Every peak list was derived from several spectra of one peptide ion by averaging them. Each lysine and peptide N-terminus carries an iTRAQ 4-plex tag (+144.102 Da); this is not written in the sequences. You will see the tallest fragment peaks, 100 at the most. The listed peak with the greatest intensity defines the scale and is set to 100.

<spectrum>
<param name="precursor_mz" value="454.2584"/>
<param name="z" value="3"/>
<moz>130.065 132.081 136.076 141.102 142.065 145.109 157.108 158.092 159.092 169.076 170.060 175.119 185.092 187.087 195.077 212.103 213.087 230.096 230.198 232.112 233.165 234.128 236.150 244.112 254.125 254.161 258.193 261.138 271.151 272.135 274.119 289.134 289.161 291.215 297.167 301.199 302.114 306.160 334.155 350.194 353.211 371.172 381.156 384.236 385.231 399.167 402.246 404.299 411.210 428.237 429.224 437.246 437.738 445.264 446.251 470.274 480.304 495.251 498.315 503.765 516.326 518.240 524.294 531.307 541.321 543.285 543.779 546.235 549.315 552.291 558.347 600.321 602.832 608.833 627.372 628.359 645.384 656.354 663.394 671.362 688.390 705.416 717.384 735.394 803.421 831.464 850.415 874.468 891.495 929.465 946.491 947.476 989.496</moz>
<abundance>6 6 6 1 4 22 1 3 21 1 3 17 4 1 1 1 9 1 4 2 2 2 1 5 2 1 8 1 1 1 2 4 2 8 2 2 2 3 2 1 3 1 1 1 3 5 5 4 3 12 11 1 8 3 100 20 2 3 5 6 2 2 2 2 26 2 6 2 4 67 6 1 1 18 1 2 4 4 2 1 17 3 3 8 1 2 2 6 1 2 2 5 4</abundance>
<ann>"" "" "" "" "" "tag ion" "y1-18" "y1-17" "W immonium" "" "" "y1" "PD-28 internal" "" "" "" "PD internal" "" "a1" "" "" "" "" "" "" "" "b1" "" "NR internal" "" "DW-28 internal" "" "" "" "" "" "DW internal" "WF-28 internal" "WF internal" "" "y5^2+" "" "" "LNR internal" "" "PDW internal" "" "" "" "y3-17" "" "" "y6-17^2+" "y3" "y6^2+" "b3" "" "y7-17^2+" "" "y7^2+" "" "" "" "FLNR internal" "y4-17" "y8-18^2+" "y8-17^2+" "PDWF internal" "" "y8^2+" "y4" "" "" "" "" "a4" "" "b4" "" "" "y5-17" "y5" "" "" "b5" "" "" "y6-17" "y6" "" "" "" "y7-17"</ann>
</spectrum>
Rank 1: IPDWFLNRR
Confidence: near certain, 99%
Runners-up: none in contention
Calculated mass: 1359.7533 Da | Explained intensity: 71%

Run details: The origin of the sample is Plasmodium falciparum. The experiment used HCD for fragmentation.